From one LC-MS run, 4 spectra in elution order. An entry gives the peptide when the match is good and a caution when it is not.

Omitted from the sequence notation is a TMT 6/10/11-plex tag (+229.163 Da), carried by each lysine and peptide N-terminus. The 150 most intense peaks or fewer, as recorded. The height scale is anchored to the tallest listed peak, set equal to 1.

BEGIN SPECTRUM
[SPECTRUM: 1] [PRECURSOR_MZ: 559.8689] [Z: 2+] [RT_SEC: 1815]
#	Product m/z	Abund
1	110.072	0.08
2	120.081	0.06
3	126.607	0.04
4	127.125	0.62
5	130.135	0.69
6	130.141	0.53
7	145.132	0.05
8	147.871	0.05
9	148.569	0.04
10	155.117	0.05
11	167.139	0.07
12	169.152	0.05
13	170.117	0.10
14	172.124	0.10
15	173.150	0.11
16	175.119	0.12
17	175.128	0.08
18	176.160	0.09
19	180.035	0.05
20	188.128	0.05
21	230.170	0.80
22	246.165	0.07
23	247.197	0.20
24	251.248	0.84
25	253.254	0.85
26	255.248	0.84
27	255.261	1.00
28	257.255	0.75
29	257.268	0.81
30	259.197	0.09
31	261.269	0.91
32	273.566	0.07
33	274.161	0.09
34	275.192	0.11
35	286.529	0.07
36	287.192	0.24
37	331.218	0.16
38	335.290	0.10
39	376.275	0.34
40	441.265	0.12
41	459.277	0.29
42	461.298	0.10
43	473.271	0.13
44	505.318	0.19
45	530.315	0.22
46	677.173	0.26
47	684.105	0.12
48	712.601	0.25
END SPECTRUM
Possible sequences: unidentified

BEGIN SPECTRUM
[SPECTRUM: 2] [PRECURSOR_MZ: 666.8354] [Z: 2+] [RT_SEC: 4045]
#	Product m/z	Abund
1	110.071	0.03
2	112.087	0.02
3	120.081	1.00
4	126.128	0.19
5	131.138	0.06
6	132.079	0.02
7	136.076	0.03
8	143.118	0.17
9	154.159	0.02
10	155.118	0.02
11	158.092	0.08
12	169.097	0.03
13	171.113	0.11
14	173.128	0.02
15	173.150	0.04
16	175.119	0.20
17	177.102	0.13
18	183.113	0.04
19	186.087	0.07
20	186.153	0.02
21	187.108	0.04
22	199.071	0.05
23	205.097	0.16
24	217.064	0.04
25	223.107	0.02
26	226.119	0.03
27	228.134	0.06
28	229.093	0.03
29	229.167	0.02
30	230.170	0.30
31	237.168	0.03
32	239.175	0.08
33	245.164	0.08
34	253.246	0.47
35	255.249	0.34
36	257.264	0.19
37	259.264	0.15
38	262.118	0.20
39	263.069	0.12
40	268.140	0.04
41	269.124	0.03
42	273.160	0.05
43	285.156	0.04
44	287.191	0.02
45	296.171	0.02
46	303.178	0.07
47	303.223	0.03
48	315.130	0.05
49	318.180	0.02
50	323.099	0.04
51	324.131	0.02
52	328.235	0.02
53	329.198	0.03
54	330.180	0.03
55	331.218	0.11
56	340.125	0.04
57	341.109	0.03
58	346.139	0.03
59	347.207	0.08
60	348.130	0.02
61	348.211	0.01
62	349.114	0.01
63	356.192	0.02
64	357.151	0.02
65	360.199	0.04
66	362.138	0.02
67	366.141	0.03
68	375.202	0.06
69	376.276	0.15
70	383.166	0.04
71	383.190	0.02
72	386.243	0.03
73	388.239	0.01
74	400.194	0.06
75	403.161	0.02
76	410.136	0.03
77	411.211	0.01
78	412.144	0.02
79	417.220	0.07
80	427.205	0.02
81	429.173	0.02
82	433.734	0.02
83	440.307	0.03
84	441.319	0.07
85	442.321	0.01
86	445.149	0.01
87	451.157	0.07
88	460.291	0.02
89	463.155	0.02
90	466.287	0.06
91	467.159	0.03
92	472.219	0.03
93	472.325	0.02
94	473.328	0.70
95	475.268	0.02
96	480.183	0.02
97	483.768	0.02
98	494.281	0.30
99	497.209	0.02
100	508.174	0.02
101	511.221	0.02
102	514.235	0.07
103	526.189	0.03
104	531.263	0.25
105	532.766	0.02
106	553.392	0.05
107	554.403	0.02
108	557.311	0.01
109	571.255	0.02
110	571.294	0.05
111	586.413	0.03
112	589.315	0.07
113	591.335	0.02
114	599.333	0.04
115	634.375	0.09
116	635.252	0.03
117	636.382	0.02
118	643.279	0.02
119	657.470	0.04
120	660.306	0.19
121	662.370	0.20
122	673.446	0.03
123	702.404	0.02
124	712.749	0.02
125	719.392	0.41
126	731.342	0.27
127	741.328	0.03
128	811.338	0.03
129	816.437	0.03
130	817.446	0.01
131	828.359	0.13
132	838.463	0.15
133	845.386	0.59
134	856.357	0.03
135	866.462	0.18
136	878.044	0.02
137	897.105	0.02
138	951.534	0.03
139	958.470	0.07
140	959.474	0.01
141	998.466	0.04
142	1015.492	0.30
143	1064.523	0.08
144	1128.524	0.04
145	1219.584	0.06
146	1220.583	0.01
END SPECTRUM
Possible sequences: no confident match

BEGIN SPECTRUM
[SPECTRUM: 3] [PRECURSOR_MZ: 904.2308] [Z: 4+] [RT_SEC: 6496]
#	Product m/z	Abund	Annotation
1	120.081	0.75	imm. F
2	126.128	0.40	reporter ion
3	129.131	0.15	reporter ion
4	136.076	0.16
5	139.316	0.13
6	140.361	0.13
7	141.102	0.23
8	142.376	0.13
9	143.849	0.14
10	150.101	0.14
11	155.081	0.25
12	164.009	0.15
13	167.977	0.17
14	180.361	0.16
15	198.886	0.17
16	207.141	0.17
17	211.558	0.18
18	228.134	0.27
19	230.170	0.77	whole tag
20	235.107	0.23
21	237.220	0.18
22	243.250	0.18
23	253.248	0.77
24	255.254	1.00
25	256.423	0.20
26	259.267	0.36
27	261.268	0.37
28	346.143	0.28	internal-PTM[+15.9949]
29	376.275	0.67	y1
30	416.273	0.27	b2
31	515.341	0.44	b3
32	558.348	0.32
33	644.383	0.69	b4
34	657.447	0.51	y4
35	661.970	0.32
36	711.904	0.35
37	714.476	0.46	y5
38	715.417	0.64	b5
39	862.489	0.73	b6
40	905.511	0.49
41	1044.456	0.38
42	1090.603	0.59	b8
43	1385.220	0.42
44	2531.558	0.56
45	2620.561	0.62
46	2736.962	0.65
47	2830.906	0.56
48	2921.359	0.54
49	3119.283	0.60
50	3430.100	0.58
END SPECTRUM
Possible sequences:
1. SVVEAFLDSLPTM[+15.9949]FQDNVNLESAFGPALK	probable, 90%
Backbone bonds with an ion: 9 of 28

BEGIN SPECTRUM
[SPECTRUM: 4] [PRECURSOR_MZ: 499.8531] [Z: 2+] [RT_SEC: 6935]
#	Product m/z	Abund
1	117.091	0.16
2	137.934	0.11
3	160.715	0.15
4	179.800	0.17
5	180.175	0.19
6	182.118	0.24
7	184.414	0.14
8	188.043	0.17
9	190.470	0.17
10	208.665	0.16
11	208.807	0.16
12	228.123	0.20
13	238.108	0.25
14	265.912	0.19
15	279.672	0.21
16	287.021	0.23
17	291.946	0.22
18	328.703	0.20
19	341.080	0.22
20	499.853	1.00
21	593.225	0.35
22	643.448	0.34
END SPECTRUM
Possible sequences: unknown

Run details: Species: Lathyrus oleraceus subsp. oleraceus. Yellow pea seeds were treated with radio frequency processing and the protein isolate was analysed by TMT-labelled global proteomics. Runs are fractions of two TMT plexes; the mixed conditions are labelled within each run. Sample details: material: seed protein isolate. Digestion of the proteins employed trypsin. The mass spectrometer used for acquisition was Q Exactive.